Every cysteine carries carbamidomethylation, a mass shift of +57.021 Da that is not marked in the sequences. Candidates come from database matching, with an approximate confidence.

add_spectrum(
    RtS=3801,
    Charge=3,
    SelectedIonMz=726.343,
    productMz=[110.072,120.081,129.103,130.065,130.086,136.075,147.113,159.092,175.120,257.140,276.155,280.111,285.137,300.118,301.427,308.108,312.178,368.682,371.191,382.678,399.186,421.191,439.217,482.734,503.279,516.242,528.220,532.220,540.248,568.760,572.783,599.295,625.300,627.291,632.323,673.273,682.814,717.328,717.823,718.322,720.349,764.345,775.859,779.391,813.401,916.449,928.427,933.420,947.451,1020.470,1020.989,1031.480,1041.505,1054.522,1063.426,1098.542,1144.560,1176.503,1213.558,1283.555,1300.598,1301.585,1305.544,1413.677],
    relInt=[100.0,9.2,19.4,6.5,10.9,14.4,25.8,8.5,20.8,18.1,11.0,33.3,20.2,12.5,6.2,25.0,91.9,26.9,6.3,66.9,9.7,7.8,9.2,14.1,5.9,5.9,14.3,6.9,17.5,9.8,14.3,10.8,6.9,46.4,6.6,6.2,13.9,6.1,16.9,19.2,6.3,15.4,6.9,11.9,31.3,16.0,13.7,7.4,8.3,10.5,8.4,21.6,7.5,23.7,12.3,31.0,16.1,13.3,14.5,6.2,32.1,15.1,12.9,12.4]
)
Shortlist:
* HFDQVHLSN[Deamidated]GLDWSLDHR - very strong, 99%
Modifications: deamidation on N9; Formula: C96H137N29O30; Bonds covered: 14 of 17; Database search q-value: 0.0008; From protein: Regucalcin (rgn, Q6TLF6); Species: Danio rerio; Neutral mass: 2176.007 Da; Order taken from the database: D3-Q4, S14-D16
Peak assignments: 110.072 -> imm(H), 312.178 -> y_2, 382.678 -> b_6++, 627.291 -> b_5, 1300.598 -> y_11, 813.401 -> y_6, 1098.542 -> y_9, 175.120 -> y_1, 285.137 -> b_2, 257.140 -> a_2, 540.248 -> b_9++, 764.345 -> b_6, 1213.558 -> y_10, 528.220 -> b_4, 482.734 -> b_8++, 682.814 -> b_12++, 928.427 -> y_7, 1413.677 -> y_12, 599.295 -> a_5, 1020.470 -> y_17++, 568.760 -> b_10++, 120.081 -> imm(F), 439.217 -> b_7++, 159.092 -> imm(W), 947.451 -> b_8-NH3, 1041.505 -> y_8, 933.420 -> b_16++, 775.859 -> b_13++, 625.300 -> b_11++, 720.349 -> precursor-H2O+++, 1283.555 -> y_11-NH3

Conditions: Source organism: Danio rerio. Recorded for this sample: material: gastrointestinal tract. The sample was digested using trypsin. Recorded with HCD fragmentation (instrument: Q Exactive HF).